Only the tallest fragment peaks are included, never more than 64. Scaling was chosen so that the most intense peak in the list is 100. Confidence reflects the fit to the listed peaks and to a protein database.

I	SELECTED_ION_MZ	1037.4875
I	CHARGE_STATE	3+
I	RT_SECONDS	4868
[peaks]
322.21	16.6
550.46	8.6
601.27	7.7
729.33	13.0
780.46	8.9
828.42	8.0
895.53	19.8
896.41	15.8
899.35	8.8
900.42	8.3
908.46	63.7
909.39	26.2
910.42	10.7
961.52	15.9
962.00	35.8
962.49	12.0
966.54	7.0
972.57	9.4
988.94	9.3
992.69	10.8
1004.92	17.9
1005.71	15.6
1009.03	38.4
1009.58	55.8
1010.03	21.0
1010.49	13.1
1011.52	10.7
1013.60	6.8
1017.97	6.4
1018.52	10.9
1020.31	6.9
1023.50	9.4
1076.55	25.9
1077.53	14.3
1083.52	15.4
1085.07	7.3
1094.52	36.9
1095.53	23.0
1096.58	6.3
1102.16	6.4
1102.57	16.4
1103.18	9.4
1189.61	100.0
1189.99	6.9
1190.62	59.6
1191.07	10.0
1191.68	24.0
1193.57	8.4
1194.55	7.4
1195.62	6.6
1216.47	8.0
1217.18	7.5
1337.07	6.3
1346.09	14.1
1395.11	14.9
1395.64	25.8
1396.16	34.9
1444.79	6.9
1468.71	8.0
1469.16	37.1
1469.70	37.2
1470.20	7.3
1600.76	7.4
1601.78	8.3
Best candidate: [TMTpro]-QEC[Carbamidomethyl]GEPALPSASEEQVAQDTEEVFR
Probability: 0.99
Chemical formula: C124[13C]7H205N33[15N]2O50S
Mass error: -2.1 ppm
Explained intensity: 45%
Source protein: Bcl-2 homologous antagonist/killer (BAK1, Q16611)
Location: 12-36
Organism: Homo sapiens
Order not fixed by the main ion series: Q1-E5, P6-A7, P9-A11, S12-Q15, Q18-D19
Peak identities:
m/z 1189.61: b8
m/z 908.46: b5
m/z 1009.03: b16^2+
m/z 1469.16: b24^2+
m/z 1094.52: y9
m/z 909.39: b5 isotope
m/z 1076.55: b7
m/z 1395.64: b23^2+
m/z 1095.53: y9 isotope
m/z 895.53: y7 or b14^2+
m/z 322.21: y2
m/z 961.52: y17^2+
m/z 1346.09: b22^2+
m/z 1023.50: y8
m/z 780.46: y6
m/z 550.46: y4
m/z 1193.57: y10
m/z 1216.47: b20^2+
m/z 1194.55: y10 isotope
m/z 1444.79: b11
m/z 1102.16: y20^2+
m/z 1017.97: y18^2+

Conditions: The sample analysed here came from Homo sapiens. Sample details: material: cultured cells; mixed conditions: mesothelioma patient-derived cell lines 7T, 8T, 13T and healthy primary control cells. The protease here was trypsin. MS2 spectra: CID, acquired on Orbitrap Fusion Lumos. MS2 resolution: low (0.5 m/z tolerance).